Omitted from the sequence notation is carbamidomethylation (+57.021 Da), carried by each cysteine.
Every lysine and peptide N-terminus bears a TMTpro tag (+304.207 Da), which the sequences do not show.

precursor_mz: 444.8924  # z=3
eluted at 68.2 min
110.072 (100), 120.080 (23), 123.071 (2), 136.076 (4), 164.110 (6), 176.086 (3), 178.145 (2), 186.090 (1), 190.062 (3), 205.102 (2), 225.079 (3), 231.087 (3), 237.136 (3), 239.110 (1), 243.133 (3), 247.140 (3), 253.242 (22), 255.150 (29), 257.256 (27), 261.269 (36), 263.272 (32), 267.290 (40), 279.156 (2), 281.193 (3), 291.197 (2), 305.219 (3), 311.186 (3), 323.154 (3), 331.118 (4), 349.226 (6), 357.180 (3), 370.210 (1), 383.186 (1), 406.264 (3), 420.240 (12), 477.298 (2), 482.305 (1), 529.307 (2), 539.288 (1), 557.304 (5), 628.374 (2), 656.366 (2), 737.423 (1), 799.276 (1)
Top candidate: DHVFCHTL
Match confidence: good
Other contenders: -
Molecular formula: C53[13C]7H90N14[15N]2O16S | Matched intensity: 37% | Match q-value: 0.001 | Neutral mass: 1331.655 Da
Peak annotations: 370.210: y3 | 420.240: b1 | 557.304: b2 | 279.156: b2++ | 656.366: b3 | 539.288: b2-H2O | 529.307: a2 | 628.374: a3 | 110.072: immonium H | 120.080: immonium F

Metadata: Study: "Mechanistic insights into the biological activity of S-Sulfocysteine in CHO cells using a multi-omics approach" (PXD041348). The specimen is from Cricetulus griseus. Sample conditions: run type: fraction series; strain: CHO-K1 GS; material: cells; extract: tryptic peptides, high pH reversed-phase fraction; fraction: fraction 2. The digesting enzyme was trypsin. Instrument for these spectra: timsTOF Pro.